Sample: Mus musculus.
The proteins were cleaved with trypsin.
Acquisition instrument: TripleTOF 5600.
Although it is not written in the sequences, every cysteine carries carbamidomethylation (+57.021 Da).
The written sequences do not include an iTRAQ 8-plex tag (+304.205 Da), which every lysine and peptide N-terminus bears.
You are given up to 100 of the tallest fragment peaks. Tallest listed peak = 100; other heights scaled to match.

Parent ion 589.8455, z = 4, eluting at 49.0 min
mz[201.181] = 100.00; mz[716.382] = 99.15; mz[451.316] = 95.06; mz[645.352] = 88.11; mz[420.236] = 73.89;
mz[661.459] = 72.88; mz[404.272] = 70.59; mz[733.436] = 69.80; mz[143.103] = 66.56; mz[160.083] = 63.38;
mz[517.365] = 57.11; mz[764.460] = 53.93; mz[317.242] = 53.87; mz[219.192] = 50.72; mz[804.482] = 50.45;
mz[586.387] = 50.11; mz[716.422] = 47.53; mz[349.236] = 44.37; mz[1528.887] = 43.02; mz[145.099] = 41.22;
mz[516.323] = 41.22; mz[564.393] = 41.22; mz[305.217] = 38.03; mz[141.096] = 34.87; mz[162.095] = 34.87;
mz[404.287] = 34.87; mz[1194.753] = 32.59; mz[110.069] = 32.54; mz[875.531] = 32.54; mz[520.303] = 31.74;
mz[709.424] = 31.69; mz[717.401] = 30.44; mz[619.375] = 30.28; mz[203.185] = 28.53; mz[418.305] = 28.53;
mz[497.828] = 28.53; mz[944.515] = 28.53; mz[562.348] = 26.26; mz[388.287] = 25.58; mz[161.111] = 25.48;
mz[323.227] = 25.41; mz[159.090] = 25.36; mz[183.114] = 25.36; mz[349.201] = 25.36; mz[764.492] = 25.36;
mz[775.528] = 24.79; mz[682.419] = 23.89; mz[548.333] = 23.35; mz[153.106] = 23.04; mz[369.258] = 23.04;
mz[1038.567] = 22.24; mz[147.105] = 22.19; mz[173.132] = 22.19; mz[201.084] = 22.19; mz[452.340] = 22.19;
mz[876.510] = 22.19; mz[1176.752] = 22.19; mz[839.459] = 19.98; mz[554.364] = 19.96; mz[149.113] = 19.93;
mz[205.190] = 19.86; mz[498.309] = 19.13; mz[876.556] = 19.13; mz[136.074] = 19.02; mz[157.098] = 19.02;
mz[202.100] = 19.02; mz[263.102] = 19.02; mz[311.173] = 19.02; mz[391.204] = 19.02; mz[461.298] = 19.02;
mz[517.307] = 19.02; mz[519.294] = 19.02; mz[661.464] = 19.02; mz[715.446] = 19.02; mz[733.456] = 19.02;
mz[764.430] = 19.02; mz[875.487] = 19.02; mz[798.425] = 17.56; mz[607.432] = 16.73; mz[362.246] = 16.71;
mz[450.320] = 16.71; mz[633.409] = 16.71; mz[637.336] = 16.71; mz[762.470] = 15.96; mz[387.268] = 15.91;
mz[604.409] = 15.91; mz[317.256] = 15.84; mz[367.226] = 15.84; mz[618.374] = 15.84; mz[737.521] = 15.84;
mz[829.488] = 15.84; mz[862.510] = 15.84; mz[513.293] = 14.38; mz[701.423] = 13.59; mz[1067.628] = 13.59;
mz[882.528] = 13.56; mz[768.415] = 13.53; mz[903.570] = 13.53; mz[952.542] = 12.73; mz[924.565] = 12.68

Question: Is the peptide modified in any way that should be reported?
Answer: No, none.

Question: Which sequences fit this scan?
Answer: KLSGLSAFDIAEELVR
Confidence: 99%

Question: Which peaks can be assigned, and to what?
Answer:
b1^2: 369.258
y3: 387.268
b4^2: 497.828
y4-H2O: 498.309
y4: 516.323
b5^2: 554.364
b7^2: 633.409
y5: 645.352
y6: 716.382
b1: 737.521
b9^2: 764.460
y7: 829.488
y8: 944.515
b6-H2O: 1176.752
b6: 1194.753

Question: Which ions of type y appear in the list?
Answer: y3, y4, y5, y6, y7 and y8.

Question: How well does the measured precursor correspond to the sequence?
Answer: Against the calculated m/z of 589.8479, the error is -4.0 ppm.